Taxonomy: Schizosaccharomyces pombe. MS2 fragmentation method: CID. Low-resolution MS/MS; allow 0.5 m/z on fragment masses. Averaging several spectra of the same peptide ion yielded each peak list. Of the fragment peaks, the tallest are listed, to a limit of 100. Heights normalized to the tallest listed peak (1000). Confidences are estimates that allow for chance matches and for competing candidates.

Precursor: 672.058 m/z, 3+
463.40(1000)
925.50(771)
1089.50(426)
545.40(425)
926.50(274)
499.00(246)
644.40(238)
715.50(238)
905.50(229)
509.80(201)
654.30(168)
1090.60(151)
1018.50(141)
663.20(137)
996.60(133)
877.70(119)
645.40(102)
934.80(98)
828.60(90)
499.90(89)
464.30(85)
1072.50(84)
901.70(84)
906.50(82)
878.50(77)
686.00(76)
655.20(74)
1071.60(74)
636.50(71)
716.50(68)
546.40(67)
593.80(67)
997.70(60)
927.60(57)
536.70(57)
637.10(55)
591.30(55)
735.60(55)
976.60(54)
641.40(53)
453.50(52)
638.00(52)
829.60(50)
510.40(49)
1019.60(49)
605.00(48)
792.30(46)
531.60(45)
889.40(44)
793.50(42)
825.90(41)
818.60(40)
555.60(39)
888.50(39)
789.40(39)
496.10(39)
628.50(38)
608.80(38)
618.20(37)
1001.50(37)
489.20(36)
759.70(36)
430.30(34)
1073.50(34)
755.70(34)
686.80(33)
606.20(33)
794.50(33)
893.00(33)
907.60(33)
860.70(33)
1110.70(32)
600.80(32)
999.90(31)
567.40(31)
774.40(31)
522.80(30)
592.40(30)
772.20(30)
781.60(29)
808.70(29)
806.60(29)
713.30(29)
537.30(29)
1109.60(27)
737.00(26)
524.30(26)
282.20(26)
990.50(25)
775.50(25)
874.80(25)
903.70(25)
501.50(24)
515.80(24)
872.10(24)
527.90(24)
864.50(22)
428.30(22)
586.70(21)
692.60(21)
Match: IVSQYSNLLAPIAVDAVLK
Estimated probability: 0.99
PTMs: none | Protein match: T-complex protein 1 subunit delta (cct4, P50999) | Protein positions: 162-180
Peaks accounted for: 430.30 y_4 | 644.40 y_6 +VD | 715.50 y_7 +A | 925.50 y_9 +PI | 463.40 y_9^2+ | 996.60 y_10 +A | 499.00 y_10^2+ | 1109.60 y_11 +L | 901.70 y_17^2+ | 428.30 b_4 | 591.30 b_5 +Y | 792.30 b_7 +SN | 905.50 b_8 +L | 1018.50 b_9 +L | 509.80 b_9^2+ | 1089.50 b_10 +A | 934.80 b_18^2+ | 545.40 y_5 or b_10^2+ | 828.60 y_8 or b_16^2+ | 645.40 y_6 iso1 | 716.50 y_7 iso1 | 906.50 b_8 iso1 | 926.50 y_9 iso1 | 997.70 y_10 iso1 | 1019.60 b_9 iso1 | 1090.60 b_10 iso1